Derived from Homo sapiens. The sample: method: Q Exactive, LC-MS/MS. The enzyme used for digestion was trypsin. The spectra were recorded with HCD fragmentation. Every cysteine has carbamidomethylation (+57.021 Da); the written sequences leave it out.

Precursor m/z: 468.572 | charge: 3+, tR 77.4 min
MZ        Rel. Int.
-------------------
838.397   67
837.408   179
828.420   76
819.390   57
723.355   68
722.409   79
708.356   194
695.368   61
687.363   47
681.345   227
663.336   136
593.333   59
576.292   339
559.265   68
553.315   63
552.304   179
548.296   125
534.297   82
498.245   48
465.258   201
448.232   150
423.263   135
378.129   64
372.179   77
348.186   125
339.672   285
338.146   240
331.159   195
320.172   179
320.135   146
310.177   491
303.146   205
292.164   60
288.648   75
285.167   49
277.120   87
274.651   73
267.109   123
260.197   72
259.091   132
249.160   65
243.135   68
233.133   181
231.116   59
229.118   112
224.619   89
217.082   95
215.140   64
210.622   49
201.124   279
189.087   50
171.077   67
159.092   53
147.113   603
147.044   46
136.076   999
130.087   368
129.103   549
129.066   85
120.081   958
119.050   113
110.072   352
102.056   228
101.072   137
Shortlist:
  YRQQFEELYK | 99%
PTMs: none
Molecular formula: C65H94N16O19
Intensity explained: 64%
Cleavages seen: 8 of 9
Residues the ladder does not order: Y1-R2
Identified fragments: imm Y 136.08; imm F 120.08; y1 147.11; y1-H2O 129.10; y2 310.18; y1-NH3 130.09; b4 576.29; imm E 102.06; y5 681.35; b2-NH3 303.15; y4 552.30; b2 320.17; b3 448.23; imm Q 101.07; y5-H2O 663.34; y3 423.26; int. EE 259.09; a4 548.30; b3++ 224.62; int. FE 277.12; y4-H2O 534.30; int. EEL 372.18; y6 828.42; b4++ 288.65; int. EL 243.14; b4-NH3 559.27; b5 723.36; int. EL-CO 215.14; a5 695.37; y2-H2O 292.16; int. RQ 285.17